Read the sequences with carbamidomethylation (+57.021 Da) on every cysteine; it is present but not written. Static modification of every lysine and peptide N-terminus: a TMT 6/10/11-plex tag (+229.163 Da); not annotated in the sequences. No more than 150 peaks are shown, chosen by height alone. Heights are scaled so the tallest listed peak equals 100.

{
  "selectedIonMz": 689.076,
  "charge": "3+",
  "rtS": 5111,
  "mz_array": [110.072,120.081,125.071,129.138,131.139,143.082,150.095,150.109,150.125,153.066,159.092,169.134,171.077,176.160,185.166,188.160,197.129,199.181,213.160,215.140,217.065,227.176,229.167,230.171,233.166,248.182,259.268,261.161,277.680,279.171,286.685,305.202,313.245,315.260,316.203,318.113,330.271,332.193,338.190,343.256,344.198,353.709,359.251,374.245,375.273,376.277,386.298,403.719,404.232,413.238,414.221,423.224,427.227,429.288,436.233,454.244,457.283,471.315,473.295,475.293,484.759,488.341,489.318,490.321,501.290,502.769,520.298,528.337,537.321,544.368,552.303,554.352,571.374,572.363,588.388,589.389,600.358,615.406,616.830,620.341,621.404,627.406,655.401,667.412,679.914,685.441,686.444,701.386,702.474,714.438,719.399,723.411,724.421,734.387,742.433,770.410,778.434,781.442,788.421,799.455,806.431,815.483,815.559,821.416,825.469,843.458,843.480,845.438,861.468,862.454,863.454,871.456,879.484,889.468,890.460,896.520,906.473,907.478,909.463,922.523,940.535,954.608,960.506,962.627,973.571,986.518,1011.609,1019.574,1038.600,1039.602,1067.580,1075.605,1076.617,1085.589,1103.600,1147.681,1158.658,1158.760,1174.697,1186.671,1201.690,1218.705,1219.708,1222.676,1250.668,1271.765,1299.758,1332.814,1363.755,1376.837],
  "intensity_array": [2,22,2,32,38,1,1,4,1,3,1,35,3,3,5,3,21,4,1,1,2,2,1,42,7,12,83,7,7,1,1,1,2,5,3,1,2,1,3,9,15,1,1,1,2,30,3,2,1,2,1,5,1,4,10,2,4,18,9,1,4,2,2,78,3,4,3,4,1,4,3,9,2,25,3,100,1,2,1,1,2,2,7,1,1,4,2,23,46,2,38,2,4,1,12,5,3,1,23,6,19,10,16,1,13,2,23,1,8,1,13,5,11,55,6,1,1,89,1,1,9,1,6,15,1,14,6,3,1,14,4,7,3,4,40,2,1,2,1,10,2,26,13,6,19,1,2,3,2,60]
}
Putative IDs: {"LQTM(+15.99)STPVFLIVNK": "99%"}
Chemical formula: C89[13C]8H163N19[15N]2O25S | Calculated monoisotopic mass: 2064.2059 Da | Explained intensity: 71% | Bond coverage: 12 of 13 | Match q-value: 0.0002 | Protein: GTPase Era (era, P42182) | Residues: 112-125 | Species: Bacillus subtilis | Observed mass: 2064.206 Da | Residues whose order the peaks leave open: P7-V8
Peak annotations:
imm F	120.081
reporter ion	129.138
reporter ion	131.139
PV-CO internal	169.134
IV-CO internal	185.166
PV internal	197.129
LI-CO internal	199.181
IV internal	213.160
LI internal	227.176
tag ion	230.171
FL-CO internal	233.166
FL internal	261.161
y3-NH3^2	286.685
a1	315.260
b1	343.256
PVF internal	344.198
y1-NH3	359.251
FLI internal	374.245
y1	376.277
PVFL internal	457.283
b2	471.315
y2-NH3	473.295
y2	490.321
a3	544.368
b3-H2O	554.352
b3	572.363
y3	589.389
b4-CH4SO	655.401
y4-NH3	685.441
y4-NH3 13C	686.444
b4-H2O	701.386
y4	702.474
b4	719.399
b5-CH4SO	742.433
a5	778.434
b5-H2O	788.421
b5	806.431
y5	815.559
b6-CH4SO	843.480
a6	879.484
b6-H2O	889.468
b6-NH3	890.460
b6	907.478
b7-CH4SO	940.535
y6	962.627
b7-H2O	986.518
b8-CH4SO	1039.602
a8	1075.605
a8 13C	1076.617
b8-H2O	1085.589
b8	1103.600
y8	1158.760
b9-CH4SO	1186.671
a9	1222.676
b9	1250.668
b10-CH4SO	1299.758
b10	1363.755

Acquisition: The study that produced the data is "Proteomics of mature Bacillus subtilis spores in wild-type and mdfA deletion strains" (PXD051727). Sample from Bacillus subtilis PY79. The sample: strain: PY79; material: mature spores; extract: high pH reversed-phase peptide fraction; fraction: 8. Peptides were generated by digestion with trypsin. Mass spectrometer used: Orbitrap Fusion.